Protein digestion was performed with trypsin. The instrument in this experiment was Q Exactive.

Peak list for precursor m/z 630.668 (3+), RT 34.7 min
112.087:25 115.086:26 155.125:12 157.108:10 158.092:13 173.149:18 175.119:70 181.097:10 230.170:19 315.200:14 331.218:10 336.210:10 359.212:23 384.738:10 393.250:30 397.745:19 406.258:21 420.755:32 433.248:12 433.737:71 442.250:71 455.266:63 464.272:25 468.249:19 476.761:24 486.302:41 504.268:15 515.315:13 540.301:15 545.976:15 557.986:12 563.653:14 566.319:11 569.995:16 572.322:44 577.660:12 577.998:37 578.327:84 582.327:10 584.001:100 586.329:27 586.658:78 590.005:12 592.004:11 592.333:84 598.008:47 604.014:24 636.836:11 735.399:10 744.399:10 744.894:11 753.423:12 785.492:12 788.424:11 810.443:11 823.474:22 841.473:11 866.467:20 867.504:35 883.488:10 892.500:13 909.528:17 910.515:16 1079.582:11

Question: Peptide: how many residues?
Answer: Its length is 13 residues.

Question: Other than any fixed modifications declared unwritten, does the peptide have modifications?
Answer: Affirmative: a TMT 6/10/11-plex tag on the N-terminus and phosphorylation on S6.

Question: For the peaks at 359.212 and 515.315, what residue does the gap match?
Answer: The gap amounts to 156.103; the matching residue is arginine (R) at residue mass 156.101.

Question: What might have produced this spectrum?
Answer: {"(tmt)-ERRPDS(ph)PTRPTLR": "99%"}

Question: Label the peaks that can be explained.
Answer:
  433.737 b5-NH3++
  442.250 b5++
  175.119 y1
  455.266 y8-H3PO4++
  598.008 precursor-H3PO4+++
  486.302 y4
  420.755 y7++
  112.087 imm. R-NH3
  476.761 b6-H3PO4++
  359.212 b1
  823.474 y7-NH3
  866.467 b5-NH3
  230.170 whole tag
  909.528 y8-H3PO4
  158.092 y1-NH3
  515.315 b2
  433.248 b5-H2O++
  336.210 b3++
  384.738 b4++
  157.108 y1-H2O
  883.488 b5
  331.218 a1

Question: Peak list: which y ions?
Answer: y1, y4 and y7.